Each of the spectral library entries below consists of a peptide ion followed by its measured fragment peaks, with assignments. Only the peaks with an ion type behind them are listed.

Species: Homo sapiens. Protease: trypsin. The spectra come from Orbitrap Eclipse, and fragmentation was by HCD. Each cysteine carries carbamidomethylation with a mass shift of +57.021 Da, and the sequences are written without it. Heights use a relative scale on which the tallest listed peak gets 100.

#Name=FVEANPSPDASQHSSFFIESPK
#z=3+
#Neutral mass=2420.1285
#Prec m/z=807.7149
#1 219.149|100.0 (a2)
#2 120.081|93.1 (imm. F)
#3 930.946|93.1 (y17++)
#4 838.900|74.0 (y15++)
#5 247.143|58.1 (b2)
#6 244.166|32.8 (y2)
#7 376.187|32.3 (b3)
#8 1041.514|30.2 (y9)
#9 331.199|27.7 (y3)
#10 882.423|25.6 (y16++)
#11 921.932|22.6 (y17-H2O++)
#12 1023.989|18.2 (y19++ isotope)
#13 720.392|18.1 (y6)
#14 1393.695|17.6 (y12)
#15 315.128|17.4 (int. EAN)
#16 1676.800|16.7 (y15)
#17 1178.585|16.6 (y10)
#18 185.091|12.2 (int. PS)
#19 297.121|12.0 (int. EAN-H2O)
#20 460.238|11.7 (y4)
#21 1023.494|11.5 (y19++)
#22 129.102|11.3 (y1-H2O)
#23 229.119|10.8 (int. VE)
#24 830.387|10.3 (y15-NH3++)
#25 212.102|9.8 (int. NP)
Confidence: 0.99

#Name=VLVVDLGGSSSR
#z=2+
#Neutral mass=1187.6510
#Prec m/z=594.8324
#1 213.160|100.0 (b2)
#2 185.165|80.4 (a2)
#3 778.372|76.8 (y8)
#4 877.435|76.8 (y9)
#5 976.508|66.7 (y10)
#6 663.336|62.8 (y7)
#7 175.119|49.6 (y1)
#8 550.251|27.2 (y6)
Confidence: 0.99

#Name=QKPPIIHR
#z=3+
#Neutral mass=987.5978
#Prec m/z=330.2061
#1 425.262|100.0 (y3)
#2 635.398|70.5 (y5)
#3 312.178|54.9 (y2)
#4 175.119|43.1 (y1)
#5 366.729|42.4 (y6++)
#6 318.203|38.6 (y5++)
#7 434.238|25.9 (b4-NH3)
Confidence: 0.99

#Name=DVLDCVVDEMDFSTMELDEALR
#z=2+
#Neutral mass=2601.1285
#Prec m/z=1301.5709
#1 1801.768|100.0 (y15)
#2 1557.701|75.1 (y13)
#3 1164.559|71.7 (y10)
#4 1426.647|71.7 (y12)
#5 1900.818|63.9 (y16)
#6 1311.622|61.9 (y11)
#7 215.102|52.9 (b2)
#8 488.288|47.9 (y4)
#9 716.392|47.6 (y6)
#10 1077.532|47.4 (y9)
#11 702.310|39.9 (b6)
#12 1686.748|39.6 (y14)
#13 443.212|33.7 (b4)
#14 845.435|32.2 (y7)
#15 187.108|31.2 (a2)
#16 375.132|30.6 (int. DCV)
#17 976.476|30.3 (y8)
#18 175.119|28.1 (y1)
#19 328.187|27.0 (b3)
#20 603.241|26.2 (b5)
#21 801.376|25.5 (b7)
#22 474.202|23.5 (int. DCVV)
#23 389.147|21.2 (int. LDC)
#24 276.065|18.2 (int. DC)
#25 359.237|15.9 (y3)
#26 260.106|13.7 (int. CV)
#27 585.238|13.1 (b5-H2O)
#28 288.202|12.8 (y2)
#29 359.175|12.8 (int. CVV)
#30 674.313|12.6 (a6)
#31 1045.445|11.0 (b9)
#32 1409.643|10.1 (y12-NH3)
Confidence: 0.99